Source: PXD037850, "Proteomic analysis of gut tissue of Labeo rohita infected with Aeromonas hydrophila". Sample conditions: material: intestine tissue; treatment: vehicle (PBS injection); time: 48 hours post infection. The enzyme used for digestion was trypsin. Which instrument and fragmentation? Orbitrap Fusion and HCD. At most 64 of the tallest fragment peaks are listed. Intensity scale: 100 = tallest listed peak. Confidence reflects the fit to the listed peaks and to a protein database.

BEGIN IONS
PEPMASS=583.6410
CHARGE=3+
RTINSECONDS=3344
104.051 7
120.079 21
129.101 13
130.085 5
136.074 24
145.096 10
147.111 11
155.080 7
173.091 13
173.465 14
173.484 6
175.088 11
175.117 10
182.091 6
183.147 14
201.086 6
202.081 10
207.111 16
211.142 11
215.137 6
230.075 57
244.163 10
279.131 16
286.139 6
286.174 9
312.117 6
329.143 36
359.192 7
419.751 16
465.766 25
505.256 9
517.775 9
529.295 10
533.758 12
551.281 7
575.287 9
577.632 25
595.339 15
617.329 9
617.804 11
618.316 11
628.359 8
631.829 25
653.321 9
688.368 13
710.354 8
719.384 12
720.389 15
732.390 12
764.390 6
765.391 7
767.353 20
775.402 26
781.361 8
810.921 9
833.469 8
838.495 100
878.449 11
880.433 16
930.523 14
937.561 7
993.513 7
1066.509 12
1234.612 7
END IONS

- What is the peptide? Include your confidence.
  QASSLIDRPAPYFQR
Certainty: firm

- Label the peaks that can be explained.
  imm(F): 120.079
imm(Y): 136.074
y(1): 175.117
b(2)-H2O: 182.091
y(8)++: 517.775
y(9)++: 575.287
prec-H2O+++: 577.632
y(10)++: 631.829
y(11)++: 688.368
y(5): 710.354
y(13)++: 775.402
y(14)++: 810.921
y(7): 878.449

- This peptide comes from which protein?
  Band 2 isoform X3 (ROHU_035537, A0A498LCY6), residues 583 to 597.

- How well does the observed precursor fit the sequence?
  Using the theoretical m/z of 583.6408, one obtains an error of +0.3 ppm.